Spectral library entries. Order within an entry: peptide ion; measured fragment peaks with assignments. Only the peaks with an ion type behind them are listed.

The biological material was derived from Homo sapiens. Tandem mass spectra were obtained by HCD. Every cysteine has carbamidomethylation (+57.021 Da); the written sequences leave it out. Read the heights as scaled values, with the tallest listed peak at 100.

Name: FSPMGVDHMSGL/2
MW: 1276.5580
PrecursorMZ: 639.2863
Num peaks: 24
104.053 17 immonium M
110.071 30 immonium H
120.081 94 immonium F
132.101 14 y1
189.123 9 y2
207.112 58 a2
235.107 25 b2
258.145 2 y3-H2O
276.155 10 y3
286.121 3 internal PMG
314.148 2 b3-H2O
384.132 8 internal DHM
407.198 3 y4
409.183 3 internal GVDH
500.216 10 internal PMGVD
513.229 9 y10-H2O++
522.235 100 y10++
544.252 16 y5
565.753 6 y11++
637.272 14 internal PMGVDH
659.277 9 y6
815.369 48 y8
946.416 25 y9
1043.464 20 y10
Estimated confidence: 99%

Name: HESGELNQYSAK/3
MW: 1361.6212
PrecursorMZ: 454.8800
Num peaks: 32
110.072 32 immonium H
129.102 51 y1-H2O
130.087 17 y1-NH3
136.076 24 immonium Y
147.113 35 y1
187.071 6 internal GE
200.139 2 y2-H2O
218.150 16 y2
228.134 10 internal LN
239.113 6 a2
243.109 8 internal NQ
249.098 9 b2-H2O
267.109 42 b2
289.650 7 y5-H2O++
305.182 41 y3
336.129 3 b3-H2O
354.139 6 b3
393.151 7 b4-H2O
411.163 35 b4
468.246 34 y4
512.207 11 a5
522.195 15 b5-H2O
540.205 100 b5
578.296 10 y5-H2O
579.280 20 y5-NH3
596.306 15 y5
625.295 8 a6
635.279 16 b6-H2O
653.288 28 b6
693.321 22 y6-NH3
710.345 71 y6
767.337 5 b7
Estimated confidence: 99%

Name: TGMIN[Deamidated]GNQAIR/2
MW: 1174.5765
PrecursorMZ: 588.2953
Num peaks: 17
159.077 8 b2
175.120 17 y1
262.122 1 a3
272.107 2 b3-H2O
288.204 6 y2
290.118 63 b3
359.242 7 y3
375.207 16 a4
403.202 11 b4
443.744 2 y8++
487.298 5 y4
518.232 1 b5
601.344 6 y5
658.366 25 y6
756.371 6 y7-NH3
773.393 100 y7
886.479 35 y8
Estimated confidence: 99%

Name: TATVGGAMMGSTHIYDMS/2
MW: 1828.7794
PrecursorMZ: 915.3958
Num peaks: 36
145.097 33 a2
173.092 53 b2
173.128 35 internal TV-CO
183.113 10 internal TV-H2O
201.123 16 internal TV
219.079 11 y2-H2O
237.090 14 y2
247.074 5 internal DM
256.129 100 b3-H2O
274.139 63 b3
279.097 5 internal YD
285.155 5 internal VGGA
317.126 15 internal GGAM
329.181 5 internal ATVG
355.196 42 b4-H2O
383.166 10 internal GSTH
412.216 14 b5-H2O
439.228 11 internal STHI
469.239 9 b6-H2O
529.239 8 internal HIYD
540.279 23 b7-H2O
671.316 13 b8-H2O
765.325 22 y6
788.354 9 b16-H2O++
797.347 5 b16++
866.370 10 y7
906.382 12 parent-H2O++
1010.415 34 y9
1141.459 26 y10
1272.501 34 y11
1315.609 5 b14
1343.540 16 y12
1400.560 22 y13
1457.587 80 y14
1556.648 17 y15
1657.690 10 y16
Estimated confidence: 99%

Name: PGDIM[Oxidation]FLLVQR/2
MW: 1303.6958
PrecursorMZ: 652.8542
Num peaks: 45
120.081 7 immonium F
127.087 3 a2
155.082 18 b2
158.093 1 y1-NH3
175.120 32 y1
201.124 8 internal DI-CO
228.134 2 internal VQ
229.117 1 internal DI
261.127 3 internal IM[Oxidation]
270.109 100 b3
286.151 8 y2-NH3
295.109 2 internal M[Oxidation]F
303.179 33 y2
355.199 57 a4
376.155 2 internal DIM[Oxidation]
383.194 33 b4
402.247 52 y3
408.194 6 internal IM[Oxidation]F
466.231 21 b5-CH4SO
498.301 2 y4-NH3
502.234 3 a5
512.216 3 b5-H2O
515.331 61 y4
518.309 4 y8++
521.278 2 internal IM[Oxidation]FL
530.225 14 b5
613.298 8 b6-CH4SO
620.860 7 parent-CH4SO++
628.416 46 y5
677.297 10 b6
726.383 2 b7-CH4SO
775.484 66 y6
790.379 17 b7
839.473 3 b8-CH4SO
858.522 50 y7-CH4SO
903.471 14 b8
922.520 44 y7
971.605 8 y8-CH4SO
1002.538 3 b9
1035.605 13 y8
1086.640 7 y9-CH4SO
1143.656 7 y10-CH4SO
1144.655 8 y10-CH4SO M+1
1150.629 10 y9
1207.650 18 y10
Estimated confidence: 99%